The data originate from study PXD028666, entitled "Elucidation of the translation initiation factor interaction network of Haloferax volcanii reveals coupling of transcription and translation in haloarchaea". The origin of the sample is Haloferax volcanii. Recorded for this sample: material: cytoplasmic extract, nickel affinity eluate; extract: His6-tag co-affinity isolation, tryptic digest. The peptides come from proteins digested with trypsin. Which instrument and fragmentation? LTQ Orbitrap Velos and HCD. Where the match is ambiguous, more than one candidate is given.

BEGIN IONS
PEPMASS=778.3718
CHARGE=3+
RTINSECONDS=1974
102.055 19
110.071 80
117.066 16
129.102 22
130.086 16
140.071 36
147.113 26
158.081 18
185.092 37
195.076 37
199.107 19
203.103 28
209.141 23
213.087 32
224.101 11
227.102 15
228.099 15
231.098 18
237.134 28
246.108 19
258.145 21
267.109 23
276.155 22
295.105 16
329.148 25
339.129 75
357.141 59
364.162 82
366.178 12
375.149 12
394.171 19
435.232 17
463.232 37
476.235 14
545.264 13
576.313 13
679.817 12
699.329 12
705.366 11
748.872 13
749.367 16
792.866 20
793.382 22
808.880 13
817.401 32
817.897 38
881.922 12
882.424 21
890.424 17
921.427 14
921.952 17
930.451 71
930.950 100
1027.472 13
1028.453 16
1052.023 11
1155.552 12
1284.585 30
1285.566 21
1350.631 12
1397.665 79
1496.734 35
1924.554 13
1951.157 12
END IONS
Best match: ETGSVPEHVIEQHREEAEEK
ID confidence: confident, 99%
PTMs: none
Elemental formula: C97H153N29O38
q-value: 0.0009
Measured neutral mass: 2332.094 Da
Termini: one end was not made by the enzyme
Residues whose order the peaks leave open: E1-T2, G3-S4, E11-Q12, R14-E16
Peak assignments:
m/z 102.055: a1
m/z 110.071: immonium H
m/z 129.102: y1-H2O
m/z 130.086: y1-NH3
m/z 147.113: y1
m/z 199.107: internal PE-CO
m/z 203.103: y3 2+
m/z 209.141: internal HV-CO
m/z 213.087: b2-H2O
m/z 227.102: internal PE
m/z 228.099: internal TGS-H2O
m/z 231.098: b2
m/z 237.134: internal HV
m/z 246.108: internal TGS
m/z 258.145: y2-H2O
m/z 267.109: internal EH
m/z 276.155: y2
m/z 357.141: b4-H2O
m/z 364.162: internal PEH
m/z 366.178: internal EHV
m/z 375.149: b4
m/z 463.232: internal VPEH
m/z 476.235: y4
m/z 576.313: internal PEHVI
m/z 748.872: y12 2+
m/z 749.367: y12 2+ isotope
m/z 808.880: y13-NH3 2+
m/z 817.401: y13 2+
m/z 817.897: y13 2+ isotope
m/z 881.922: y14 2+
m/z 882.424: y14 2+ isotope
m/z 890.424: y7
m/z 930.451: y15 2+
m/z 930.950: y15 2+ isotope
m/z 1027.472: y8
m/z 1284.585: y10
m/z 1397.665: y11
m/z 1496.734: y12